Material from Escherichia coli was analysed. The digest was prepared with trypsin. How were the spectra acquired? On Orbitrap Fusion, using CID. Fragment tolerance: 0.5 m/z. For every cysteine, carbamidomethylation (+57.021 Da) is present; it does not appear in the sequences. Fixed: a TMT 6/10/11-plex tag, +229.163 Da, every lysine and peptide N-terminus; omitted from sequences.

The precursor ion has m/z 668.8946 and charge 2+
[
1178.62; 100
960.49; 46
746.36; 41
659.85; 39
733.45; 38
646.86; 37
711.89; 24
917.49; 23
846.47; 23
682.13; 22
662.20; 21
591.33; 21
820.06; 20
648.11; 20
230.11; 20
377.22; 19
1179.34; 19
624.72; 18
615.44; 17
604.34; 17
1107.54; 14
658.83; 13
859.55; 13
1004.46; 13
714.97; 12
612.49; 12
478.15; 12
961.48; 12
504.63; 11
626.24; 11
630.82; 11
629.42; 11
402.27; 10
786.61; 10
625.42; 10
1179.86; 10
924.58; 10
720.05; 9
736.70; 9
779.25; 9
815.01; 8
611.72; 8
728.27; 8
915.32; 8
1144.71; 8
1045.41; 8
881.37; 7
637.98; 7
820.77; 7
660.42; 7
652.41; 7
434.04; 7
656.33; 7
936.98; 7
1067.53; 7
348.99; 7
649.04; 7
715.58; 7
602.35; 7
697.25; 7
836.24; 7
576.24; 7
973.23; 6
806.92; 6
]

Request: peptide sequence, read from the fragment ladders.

Precursor m/z 668.8946, charge 2+, neutral mass 1335.775 Da.

y series, read from the C-terminus, beginning at water plus a proton (19.018):
y? 604.34: +585.32 = a gap of unknown composition
y? 746.36: +142.02 = possibly A + A
y? 859.55: +113.19 = L/I
y? 960.49: +100.94 = T
Final y -> MH+: 376.29 = F with the terminal +229.16

The b-ion series, read from the N-terminus, with a start of 1.007 (one proton):
b1 377.22: +376.21 = F with the terminal +229.16
b2 478.15: +100.93 = T
b3 591.33: +113.18 = L/I
b5 733.45: +142.12 = possibly A + A
b6 846.47: +113.02 = L/I
b7 917.49: +71.02 = A
b8 1004.46: +86.97 = S
Last b -> MH+ - H2O (whole peptide): 314.31 = tentatively Q + W, order unknown

Sequence with mass gaps: FTL{142.12}LAS{314.31}. Any L could be I.

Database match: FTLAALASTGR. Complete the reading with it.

Gap 142.12 -> AA (142.074)
Gap 314.31 -> TGR (314.170)
The whole peptide comes to 1335.771 Da, against 1335.775 measured.

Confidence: very high
Interpreted peaks: y(10) 960.49, y(8) 746.36, parent-H2O++ 659.85, b(5) 733.45, b(7) 917.49, b(6) 846.47, b(3) 591.33, b(1) 377.22, y(6) 604.34, y(9) 859.55, b(8) 1004.46, b(2) 478.15, y(10) isotope 961.48, b(10)-H2O 1144.71